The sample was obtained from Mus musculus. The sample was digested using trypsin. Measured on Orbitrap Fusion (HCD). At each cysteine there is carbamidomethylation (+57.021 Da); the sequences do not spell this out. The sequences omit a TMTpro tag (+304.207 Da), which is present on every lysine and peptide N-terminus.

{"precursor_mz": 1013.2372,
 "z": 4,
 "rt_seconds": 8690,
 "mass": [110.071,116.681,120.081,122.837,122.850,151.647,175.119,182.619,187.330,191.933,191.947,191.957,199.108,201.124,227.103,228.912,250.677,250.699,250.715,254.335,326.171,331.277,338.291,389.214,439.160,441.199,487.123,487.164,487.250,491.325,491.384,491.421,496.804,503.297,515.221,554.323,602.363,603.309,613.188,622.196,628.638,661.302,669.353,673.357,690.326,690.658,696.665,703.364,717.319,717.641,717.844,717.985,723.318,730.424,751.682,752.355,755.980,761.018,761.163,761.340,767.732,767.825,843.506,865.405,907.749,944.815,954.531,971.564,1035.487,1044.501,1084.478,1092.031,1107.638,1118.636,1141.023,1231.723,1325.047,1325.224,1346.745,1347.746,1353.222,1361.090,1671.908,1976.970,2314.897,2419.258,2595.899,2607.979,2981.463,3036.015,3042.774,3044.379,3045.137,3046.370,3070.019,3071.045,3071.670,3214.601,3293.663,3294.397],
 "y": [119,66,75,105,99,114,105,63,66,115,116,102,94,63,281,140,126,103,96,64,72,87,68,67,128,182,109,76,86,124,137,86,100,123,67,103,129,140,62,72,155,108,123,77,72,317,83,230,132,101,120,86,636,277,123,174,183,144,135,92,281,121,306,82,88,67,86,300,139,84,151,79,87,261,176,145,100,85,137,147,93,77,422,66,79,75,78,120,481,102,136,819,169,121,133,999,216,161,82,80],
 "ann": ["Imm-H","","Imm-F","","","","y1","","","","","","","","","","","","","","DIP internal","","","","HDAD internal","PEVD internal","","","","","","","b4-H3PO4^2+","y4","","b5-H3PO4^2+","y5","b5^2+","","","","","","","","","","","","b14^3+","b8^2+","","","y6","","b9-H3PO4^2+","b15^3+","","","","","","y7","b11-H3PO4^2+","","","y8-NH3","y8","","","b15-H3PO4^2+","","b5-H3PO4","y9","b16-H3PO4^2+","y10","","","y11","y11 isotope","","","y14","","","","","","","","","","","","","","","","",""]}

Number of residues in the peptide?
Number of residues: 30.

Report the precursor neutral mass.
Multiplying (m/z − 1.00728) by 4 gives a neutral mass of 4048.920 Da.

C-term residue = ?
Arginine, R.

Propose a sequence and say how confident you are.
KAS(+79.97)DDGGDS(+79.97)PEHDADIPEVDLFQLQVNTLR 0.99

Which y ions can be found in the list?
y1, y4, y5, y6, y7, y8, y9, y10, y11 and y14.

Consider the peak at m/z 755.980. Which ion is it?
The m/z 755.980 peak is b15^3+, meaning the first 15 residues (KASDDGGDSPEHDAD), charge 3+.

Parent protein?
Histone deacetylase complex subunit SAP30L (Sap30l, Q5SQF8), residues 90 to 119.

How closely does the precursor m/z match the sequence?
Since the calculated m/z is 1013.2311, the error works out to +6.0 ppm.